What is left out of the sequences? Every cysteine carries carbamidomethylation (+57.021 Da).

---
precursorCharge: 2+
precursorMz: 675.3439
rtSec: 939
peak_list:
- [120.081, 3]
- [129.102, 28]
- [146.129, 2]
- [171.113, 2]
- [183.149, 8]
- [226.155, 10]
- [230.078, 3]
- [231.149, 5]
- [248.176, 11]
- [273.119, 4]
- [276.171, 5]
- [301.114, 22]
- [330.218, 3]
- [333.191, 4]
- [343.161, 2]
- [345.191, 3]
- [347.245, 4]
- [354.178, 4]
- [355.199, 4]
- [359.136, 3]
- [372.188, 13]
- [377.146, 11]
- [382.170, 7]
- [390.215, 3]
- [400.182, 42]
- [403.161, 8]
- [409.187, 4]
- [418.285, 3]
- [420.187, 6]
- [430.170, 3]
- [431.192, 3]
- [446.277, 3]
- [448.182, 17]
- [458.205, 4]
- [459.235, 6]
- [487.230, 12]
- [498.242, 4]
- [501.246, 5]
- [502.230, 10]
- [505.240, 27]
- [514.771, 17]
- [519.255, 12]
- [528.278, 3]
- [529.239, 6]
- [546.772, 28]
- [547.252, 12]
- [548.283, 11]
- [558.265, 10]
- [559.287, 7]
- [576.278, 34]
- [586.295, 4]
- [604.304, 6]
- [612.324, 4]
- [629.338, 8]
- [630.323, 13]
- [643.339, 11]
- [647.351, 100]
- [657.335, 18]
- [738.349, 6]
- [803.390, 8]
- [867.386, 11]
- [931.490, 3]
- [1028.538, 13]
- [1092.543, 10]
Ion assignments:
345.191	y3-CH4SO
355.199	b4
409.187	y3
498.242	y8++
514.771	b10++
546.772	y9++
612.324	b6
643.339	parent-CH4SO++
738.349	y6
803.390	y7-CH4SO
867.386	y7
931.490	y8-CH4SO
1028.538	b10
1092.543	y9
Candidate: SGIPKETLDSM[+15.9949]R [fairly high]
Error: +5.6 ppm; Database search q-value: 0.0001; Protein match: leucine--tRNA ligase (SMACR_08166, A0A8S8ZKG9); Residues: 693-704; Stretches of unproven order: S1-I3, T7-D9, M11-R12

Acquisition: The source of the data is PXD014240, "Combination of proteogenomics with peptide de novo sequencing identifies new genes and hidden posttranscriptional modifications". Sample from Sordaria macrospora. Sample conditions: strain: R19027 (wild type); genotype: wild type; genome: PRJNA391581; material: mycelium; time: 7 days; medium: BMM liquid medium; method: trypsin digestion, pH 8. Peptides were generated by digestion with trypsin.